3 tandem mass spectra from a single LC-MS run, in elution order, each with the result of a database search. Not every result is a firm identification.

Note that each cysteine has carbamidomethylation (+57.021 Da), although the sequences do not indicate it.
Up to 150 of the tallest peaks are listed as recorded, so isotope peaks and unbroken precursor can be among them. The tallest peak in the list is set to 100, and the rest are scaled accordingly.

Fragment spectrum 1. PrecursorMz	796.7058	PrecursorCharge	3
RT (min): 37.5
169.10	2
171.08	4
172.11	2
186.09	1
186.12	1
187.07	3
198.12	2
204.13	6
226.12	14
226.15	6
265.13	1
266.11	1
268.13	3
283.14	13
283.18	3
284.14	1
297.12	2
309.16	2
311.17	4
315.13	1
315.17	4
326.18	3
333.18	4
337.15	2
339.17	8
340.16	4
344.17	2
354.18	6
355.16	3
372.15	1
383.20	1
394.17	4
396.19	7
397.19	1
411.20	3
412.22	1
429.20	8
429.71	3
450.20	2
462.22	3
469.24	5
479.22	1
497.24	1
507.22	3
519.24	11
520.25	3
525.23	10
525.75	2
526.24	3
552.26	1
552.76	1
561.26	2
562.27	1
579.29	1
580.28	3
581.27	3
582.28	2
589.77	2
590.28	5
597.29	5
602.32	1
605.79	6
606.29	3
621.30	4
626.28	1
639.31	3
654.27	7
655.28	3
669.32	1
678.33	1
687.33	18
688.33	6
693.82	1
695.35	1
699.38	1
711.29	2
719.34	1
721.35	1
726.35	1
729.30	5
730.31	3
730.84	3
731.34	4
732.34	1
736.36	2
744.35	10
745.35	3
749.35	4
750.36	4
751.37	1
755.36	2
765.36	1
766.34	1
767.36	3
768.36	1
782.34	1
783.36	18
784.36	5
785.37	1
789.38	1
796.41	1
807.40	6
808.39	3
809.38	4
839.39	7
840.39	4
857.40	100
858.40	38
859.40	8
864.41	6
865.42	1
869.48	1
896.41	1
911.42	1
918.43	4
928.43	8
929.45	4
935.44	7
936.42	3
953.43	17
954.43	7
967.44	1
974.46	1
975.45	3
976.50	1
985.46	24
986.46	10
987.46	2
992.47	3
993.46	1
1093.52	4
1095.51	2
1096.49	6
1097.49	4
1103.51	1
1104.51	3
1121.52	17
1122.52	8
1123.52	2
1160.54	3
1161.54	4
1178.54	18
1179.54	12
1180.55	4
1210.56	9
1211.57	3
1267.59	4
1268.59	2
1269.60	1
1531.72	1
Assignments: y2 +GK = 204.13, y3 +E = 333.18, y4 +E = 462.22, y5 +G = 519.24, y6 +A = 590.28, y7 +P = 687.33, y7²⁺ = 344.17, y8 +G = 744.35, y9 +P[Oxidation] = 857.40, y9²⁺ = 429.20, y10 +A = 928.43, y11 +G = 985.46, y13 +PQ = 1210.56, y13²⁺ = 605.79, y14 +G = 1267.59, b2 +GE = 187.07, b3 +Q = 315.13, b4 +G = 372.15, b8 = 783.36, b9 +P[Oxidation] = 896.41, b10 +G = 953.43, b11²⁺ +P = 525.75, b12 +A = 1121.52, b12²⁺ = 561.26, b13 +G = 1178.54, b13²⁺ = 589.77, b16²⁺ +PQG = 730.84, b17 +A = 1531.72, b21²⁺ = 935.44, y2-H2O = 186.12, y3-H2O = 315.17, y7-H2O = 669.32, y8-H2O = 726.35, y9-H2O = 839.39, y11-H2O = 967.44, y12-H2O = 1095.51, y12-NH3 = 1096.49, b3-H2O = 297.12, b6-H2O = 579.29, b8-H2O = 765.36, b12-H2O = 1103.51, b12-H2O²⁺ = 552.26, b13-H2O = 1160.54, b15-NH3²⁺ = 693.82, a12 = 1093.52, internal-PA = 169.10, internal-P[Oxidation]G = 171.08, internal-QG = 186.09, internal-PQ-CO = 198.12, internal-PQ = 226.12, internal-PK = 226.15, internal-P[Oxidation]GP = 268.13, internal-QGP = 283.14, internal-GPK = 283.18, internal-P[Oxidation]GPA = 339.17, internal-GPQG = 340.16, internal-AGPQ = 354.18, internal-P[Oxidation]GPAG = 396.19, internal-PKGE = 412.22, internal-P[Oxidation]GPAGE = 525.23, internal-QGP iso1 = 284.14, internal-P[Oxidation]GPAG iso1 = 397.19, y9²⁺ iso1 = 429.71, y5 iso1 = 520.25, b11²⁺ iso1 = 526.24, b12-H2O²⁺ iso1 = 552.76, y13²⁺ iso1 = 606.29, y7 iso1 = 688.33, b16²⁺ iso1 = 731.34, y8 iso1 = 745.35, b8 iso1 = 784.36, b8 iso2 = 785.37, y9-H2O iso1 = 840.39, y9 iso1 = 858.40, y9 iso2 = 859.40, b10 iso1 = 954.43, y11 iso1 = 986.46, y11 iso2 = 987.46, y12-NH3 iso1 = 1097.49, b12 iso1 = 1122.52, b12 iso2 = 1123.52, b13-H2O iso1 = 1161.54, b13 iso1 = 1179.54, b13 iso2 = 1180.55, y13 iso1 = 1211.57, y14 iso1 = 1268.59, y14 iso2 = 1269.60
Rank 1: GEQGPKGEP[Oxidation]GPAGPQGAP[Oxidation]GPAGEEGK
Probability: 75%
Precursor neutral mass: 2387.096 Da

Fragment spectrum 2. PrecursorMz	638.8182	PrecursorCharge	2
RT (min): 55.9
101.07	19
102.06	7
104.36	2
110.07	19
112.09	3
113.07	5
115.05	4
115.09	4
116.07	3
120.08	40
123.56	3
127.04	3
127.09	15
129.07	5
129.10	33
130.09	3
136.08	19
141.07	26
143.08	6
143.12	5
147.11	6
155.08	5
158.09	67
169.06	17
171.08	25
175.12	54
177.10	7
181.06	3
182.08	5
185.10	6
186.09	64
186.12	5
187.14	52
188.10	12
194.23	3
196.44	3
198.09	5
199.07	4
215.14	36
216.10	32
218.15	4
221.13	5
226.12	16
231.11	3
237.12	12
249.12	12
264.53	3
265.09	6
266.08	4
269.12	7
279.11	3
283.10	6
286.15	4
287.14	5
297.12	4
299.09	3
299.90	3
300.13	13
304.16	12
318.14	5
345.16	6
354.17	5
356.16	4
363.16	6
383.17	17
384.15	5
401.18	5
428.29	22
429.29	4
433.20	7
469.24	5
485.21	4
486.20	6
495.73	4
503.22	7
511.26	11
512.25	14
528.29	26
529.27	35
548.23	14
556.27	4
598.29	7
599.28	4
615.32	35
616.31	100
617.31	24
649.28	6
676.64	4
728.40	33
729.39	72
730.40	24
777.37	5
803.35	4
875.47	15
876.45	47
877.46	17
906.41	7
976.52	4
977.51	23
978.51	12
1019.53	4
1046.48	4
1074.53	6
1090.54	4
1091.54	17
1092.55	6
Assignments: y1 +R = 175.12, y2 +Q[Deamidated] = 304.16, y4 +PQ = 529.27, y5 +S = 616.31, y6 +I = 729.39, y7 +F = 876.45, y8 +T = 977.51, y9 +N = 1091.54, b2 +NA = 186.09, b3 +N = 300.13, b4 +T = 401.18, y2-H2O = 286.15, y2-NH3 = 287.14, y4-H2O = 511.26, y4-NH3 = 512.25, y5-H2O = 598.29, y5-NH3 = 599.28, y9-NH3 = 1074.53, b2-NH3 = 169.06, b3-NH3 = 283.10, b4-H2O = 383.17, b4-NH3 = 384.15, a2 = 158.09, internal-NT-CO = 188.10, internal-NT-H2O = 198.09, internal-NT = 216.10, internal-TF-CO = 221.13, internal-PQ = 226.12, internal-TF-H2O = 231.11, internal-TF = 249.12, internal-NTF-H2O = 345.16, internal-NTF = 363.16, imm(Q) = 101.07, imm(R-NH3) = 112.09, imm(F) = 120.08, y5 iso1 = 617.31, y6 iso1 = 730.40, y7 iso1 = 877.46, y8 iso1 = 978.51, y9 iso1 = 1092.55
Rank 1: NANTFISPQQ[Deamidated]R
Probability: 95%
Chemical formula: C54H85N17O19
Mass error: +0.8 ppm
Precursor neutral mass: 1275.622 Da

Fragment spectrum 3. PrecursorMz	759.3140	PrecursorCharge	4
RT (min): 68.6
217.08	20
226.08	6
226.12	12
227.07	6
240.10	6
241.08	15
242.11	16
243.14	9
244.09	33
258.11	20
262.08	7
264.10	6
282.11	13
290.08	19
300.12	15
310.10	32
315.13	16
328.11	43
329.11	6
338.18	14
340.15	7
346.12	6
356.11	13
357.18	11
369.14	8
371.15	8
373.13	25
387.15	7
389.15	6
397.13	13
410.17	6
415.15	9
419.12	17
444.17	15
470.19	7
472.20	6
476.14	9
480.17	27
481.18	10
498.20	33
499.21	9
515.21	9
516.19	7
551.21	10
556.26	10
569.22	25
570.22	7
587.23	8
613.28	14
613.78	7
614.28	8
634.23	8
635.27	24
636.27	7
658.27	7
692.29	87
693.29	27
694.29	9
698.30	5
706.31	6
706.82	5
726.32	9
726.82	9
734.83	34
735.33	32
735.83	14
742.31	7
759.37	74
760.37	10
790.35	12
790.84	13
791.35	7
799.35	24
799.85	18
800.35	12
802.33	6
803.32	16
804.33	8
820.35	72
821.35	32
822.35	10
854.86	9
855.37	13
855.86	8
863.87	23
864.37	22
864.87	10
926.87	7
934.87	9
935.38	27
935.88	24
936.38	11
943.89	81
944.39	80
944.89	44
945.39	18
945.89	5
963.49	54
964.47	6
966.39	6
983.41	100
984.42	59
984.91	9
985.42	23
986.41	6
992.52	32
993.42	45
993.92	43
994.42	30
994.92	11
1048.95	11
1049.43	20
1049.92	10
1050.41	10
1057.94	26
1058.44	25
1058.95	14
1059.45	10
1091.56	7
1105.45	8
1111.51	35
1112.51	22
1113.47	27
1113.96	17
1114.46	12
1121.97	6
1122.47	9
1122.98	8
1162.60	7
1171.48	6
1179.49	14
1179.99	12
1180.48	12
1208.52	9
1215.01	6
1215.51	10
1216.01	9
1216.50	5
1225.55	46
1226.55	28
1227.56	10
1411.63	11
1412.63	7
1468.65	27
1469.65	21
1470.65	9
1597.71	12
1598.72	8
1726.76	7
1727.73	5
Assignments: y2 +YR = 338.18, y4 +HC = 635.27, y5 +G = 692.29, y6 +Q = 820.35, y7 +Y = 983.41, y8 +K = 1111.51, y8²⁺ = 556.26, y9 +N = 1225.55, y9²⁺ = 613.28, y10 +W = 1411.63, y11 +G = 1468.65, y11²⁺ = 734.83, y12²⁺ +E = 799.35, y13²⁺ +E = 863.87, y14²⁺ +C = 943.89, y15²⁺ +V = 993.42, y16²⁺ +E = 1057.94, y17²⁺ +Q = 1121.97, y18²⁺ +D = 1179.49, y19²⁺ +A = 1215.01, b2 +ES = 217.08, b3 +E = 346.12, y6-NH3 = 803.32, y7-NH3 = 966.39, y9-NH3 = 1208.52, y11-NH3²⁺ = 726.32, y12-H2O²⁺ = 790.35, y13-H2O²⁺ = 854.86, y13-NH3²⁺ = 855.37, y14-H2O²⁺ = 934.87, y14-NH3²⁺ = 935.38, y16-NH3²⁺ = 1049.43, b3-H2O = 328.11, b4-H2O = 415.15, b5-H2O = 516.19, b6-H2O = 587.23, b7-H2O = 658.27, internal-QE-H2O = 240.10, internal-NK = 243.14, internal-DQ = 244.09, internal-QE = 258.11, internal-CE-CO = 262.08, internal-CE = 290.08, internal-ADQ = 315.13, internal-QEV = 357.18, internal-DQE = 373.13, internal-EVC = 389.15, internal-CEE = 419.12, internal-ADQE = 444.17, internal-CEEG = 476.14, b3-H2O iso1 = 329.11, y9²⁺ iso1 = 613.78, y9²⁺ iso2 = 614.28, y5 iso1 = 693.29, y5 iso2 = 694.29, y11-NH3²⁺ iso1 = 726.82, y11²⁺ iso1 = 735.33, y11²⁺ iso2 = 735.83, y12-H2O²⁺ iso1 = 790.84, y12-H2O²⁺ iso2 = 791.35, y12²⁺ iso1 = 799.85, y6-NH3 iso1 = 804.33, y6 iso1 = 821.35, y13-NH3²⁺ iso1 = 855.86, y13²⁺ iso1 = 864.37, y13²⁺ iso2 = 864.87, y14-NH3²⁺ iso1 = 935.88, y14-NH3²⁺ iso2 = 936.38, y14²⁺ iso1 = 944.39, y14²⁺ iso2 = 944.89, y14²⁺ iso3 = 945.39, y7 iso1 = 984.42, y7 iso2 = 985.42, y7 iso3 = 986.41, y15²⁺ iso1 = 993.92, y15²⁺ iso2 = 994.42, y15²⁺ iso3 = 994.92, y16-NH3²⁺ iso1 = 1049.92, y16²⁺ iso1 = 1058.44, y16²⁺ iso2 = 1058.95, y16²⁺ iso3 = 1059.45, y8 iso1 = 1112.51, y17²⁺ iso1 = 1122.47, y17²⁺ iso2 = 1122.98, y18²⁺ iso1 = 1179.99, y18²⁺ iso2 = 1180.48, y19²⁺ iso1 = 1215.51, y19²⁺ iso2 = 1216.01, y9 iso1 = 1226.55, y9 iso2 = 1227.56, y10 iso1 = 1412.63, y11 iso1 = 1469.65, y11 iso2 = 1470.65
Rank 1: ESESTAADQEVCEEGWNKYQGHCYR as its M+1 isotope
Probability: 99%
Chemical formula: C125H181N37O48S2
Precursor neutral mass: 3033.227 Da (M+1 peak)

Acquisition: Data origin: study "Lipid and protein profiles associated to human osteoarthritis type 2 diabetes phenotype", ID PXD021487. Derived from Homo sapiens. Human articular cartilage from osteoarthritis patients with or without type 2 diabetes was profiled to find protein (and lipid) differences linked to the metabolic osteoarthritis/diabetes phenotype. The proteomic part uses label-free shotgun LC-MS/MS of cartilage digests. Experimental condition: material: cartilage tissue; clinical group: osteoarthritis; extract: tryptic peptide digest. The protein sample was treated with trypsin for digestion. Which instrument and fragmentation? Q Exactive and HCD.